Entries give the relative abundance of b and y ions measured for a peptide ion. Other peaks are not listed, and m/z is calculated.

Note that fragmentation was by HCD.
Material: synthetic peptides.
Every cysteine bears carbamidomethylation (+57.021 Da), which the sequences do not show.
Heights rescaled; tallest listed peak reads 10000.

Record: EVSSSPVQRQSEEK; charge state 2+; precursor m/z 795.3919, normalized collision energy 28
147.113:2355 "y1"
229.118:2659 "b2"
276.155:3904 "y2"
316.150:961 "b3"
405.198:533 "y3"
490.214:1108 "b5"
492.230:1251 "y4"
550.788:3843 "y9++"
594.304:1677 "y10++"
620.289:697 "y5"
637.820:1838 "y11++"
681.336:10000 "y12++"
722.339:573 "b13++"
730.871:3484 "y13++"
776.390:1743 "y6"
904.448:1368 "y7"
970.495:648 "b9"
1100.569:8354 "y9"
1185.586:821 "b11"
1187.601:2302 "y10"
1274.634:1111 "y11"
1314.628:5415 "b12"
1361.666:3020 "y12"
1443.671:2070 "b13"

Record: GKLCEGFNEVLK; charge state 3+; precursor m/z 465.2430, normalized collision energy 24
147.113:2629 "y1"
186.124:1890 "b2"
260.197:2074 "y2"
294.644:662 "b5++"
299.208:489 "b3"
301.679:842 "y5++"
323.155:666 "b6++"
359.265:1978 "y3"
375.213:1084 "y6++"
396.689:395 "b7++"
403.724:347 "y7++"
459.238:2349 "b4"
488.308:2778 "y4"
518.232:520 "b9++"
548.261:525 "y9++"
588.281:918 "b5"
602.351:10000 "y5"
604.803:299 "y10++"
645.302:3518 "b6"
749.419:2369 "y6"
792.371:1519 "b7"
806.441:2500 "y7"
906.414:395 "b8"
935.483:627 "y8"
1035.456:828 "b9"
1134.525:372 "b10"

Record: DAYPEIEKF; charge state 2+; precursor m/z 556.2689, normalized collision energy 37
166.086:4358 "y1"
187.071:5161 "b2"
294.181:7480 "y2"
350.135:604 "b3"
381.705:6016 "y6++"
423.224:3738 "y3"
536.308:3691 "y4"
665.350:2766 "y5"
762.403:10000 "y6"
925.467:818 "y7"

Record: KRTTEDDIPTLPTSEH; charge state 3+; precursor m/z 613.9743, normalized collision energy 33
156.077:3835 "y1"
285.119:568 "y2"
285.203:142 "b2"
285.630:1293 "y5++"
308.674:167 "b5++"
342.172:189 "y6++"
366.188:837 "b6++"
372.151:1489 "y3"
423.701:6040 "b7++"
441.222:2969 "y8++"
473.199:928 "y4"
480.243:851 "b8++"
487.299:87 "b4"
528.770:146 "b9++"
570.252:9619 "y5"
579.293:533 "b10++"
616.341:586 "b5"
635.836:77 "b11++"
683.336:1908 "y6"
731.368:1033 "b6"
784.384:1299 "y7"
846.395:10000 "b7"
881.436:2488 "y8"
959.479:2493 "b8"
1157.580:198 "b10"

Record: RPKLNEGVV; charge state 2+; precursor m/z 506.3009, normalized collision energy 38
118.086:3096 "y1"
217.155:1199 "y2"
254.161:3486 "b2"
382.256:1317 "b3"
398.227:4155 "b7++"
495.340:1407 "b4"
609.383:2925 "b5"
738.426:1833 "b6"
795.447:10000 "b7"
894.516:1832 "b8"

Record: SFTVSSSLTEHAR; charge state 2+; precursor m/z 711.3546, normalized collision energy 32
175.119:494 "y1"
235.108:2864 "b2"
246.156:540 "y2"
336.155:2878 "b3"
363.698:76 "y6++"
383.215:1002 "y3"
435.224:243 "b4"
450.730:282 "y8++"
494.246:883 "y9++"
512.258:522 "y4"
522.256:181 "b5"
543.781:448 "y10++"
594.304:750 "y11++"
613.305:1897 "y5"
667.839:131 "y12++"
726.389:1545 "y6"
813.421:3281 "y7"
900.453:4526 "y8"
987.485:10000 "y9"
1086.554:2546 "y10"
1176.553:74 "b11"
1187.601:2321 "y11"

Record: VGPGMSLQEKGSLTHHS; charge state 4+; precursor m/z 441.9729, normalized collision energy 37
106.050:411 "y1"
157.097:2433 "b2"
161.077:1895 "y4+++"
241.111:274 "y4++"
243.109:10000 "y2"
380.168:2576 "y3"
433.728:318 "y8++"
481.215:1675 "y4"
594.299:409 "y5"
662.336:1422 "y12++"
681.331:543 "y6"
738.353:3005 "y7"
866.448:1683 "y8"
995.490:532 "y9"

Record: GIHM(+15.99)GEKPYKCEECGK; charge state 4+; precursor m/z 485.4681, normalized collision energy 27
147.113:130 "y1"
171.113:434 "b2"
204.134:153 "y2"
308.172:458 "b3"
321.139:29 "b6++"
364.165:374 "y3"
385.187:249 "b7++"
386.531:100 "b10+++"
390.835:1426 "y9+++"
391.644:518 "y6++"
433.534:221 "y10+++"
439.874:146 "b11+++"
455.207:203 "b4"
455.691:164 "y7++"
482.888:59 "b12+++"
493.208:475 "y4"
495.555:278 "y12+++"
512.229:111 "b5"
515.245:210 "b9++"
525.903:99 "b13+++"
537.223:361 "y8++"
544.567:798 "y13+++"
579.246:96 "b14+++"
579.292:383 "b10++"
585.750:4333 "y9++"
590.253:10000 "y14+++"
598.253:141 "b15+++"
622.250:406 "y5"
627.948:44 "y15+++"
641.271:856 "b6"
649.797:248 "y10++"
714.318:32 "y11++"
742.829:325 "y12++"
769.366:159 "b7"
782.281:544 "y6"
788.350:44 "b13++"
816.347:264 "y13++"
910.376:204 "y7"
1029.482:41 "b9"
1073.439:69 "y8"
1170.492:37 "y9"

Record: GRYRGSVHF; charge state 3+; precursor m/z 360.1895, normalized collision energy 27
166.086:4719 "y1"
214.130:246 "b2"
245.126:30 "y4++"
267.151:284 "b4++"
295.662:124 "b5++"
303.145:786 "y2"
339.178:2488 "b6++"
351.688:57 "y6++"
377.193:107 "b3"
388.712:8721 "b7++"
402.214:68 "y3"
433.219:556 "y7++"
457.241:10000 "b8++"
489.246:56 "y4"
533.294:28 "b4"
546.267:153 "y5"
590.316:20 "b5"
677.348:116 "b6"
776.416:626 "b7"

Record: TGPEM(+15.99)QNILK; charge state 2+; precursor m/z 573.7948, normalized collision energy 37
147.113:10000 "y1"
159.076:3020 "b2"
256.129:1085 "b3"
260.197:7437 "y2"
373.281:1443 "y3"
385.172:836 "b4"
446.234:182 "y7++"
487.324:2273 "y4"
494.760:8643 "y8++"
523.271:1685 "y9++"
532.207:397 "b5"
615.382:2629 "y5"
660.266:372 "b6"
762.418:4407 "y6"
774.309:856 "b7"
887.393:353 "b8"
891.460:4524 "y7"
988.513:1059 "y8"
1045.535:326 "y9"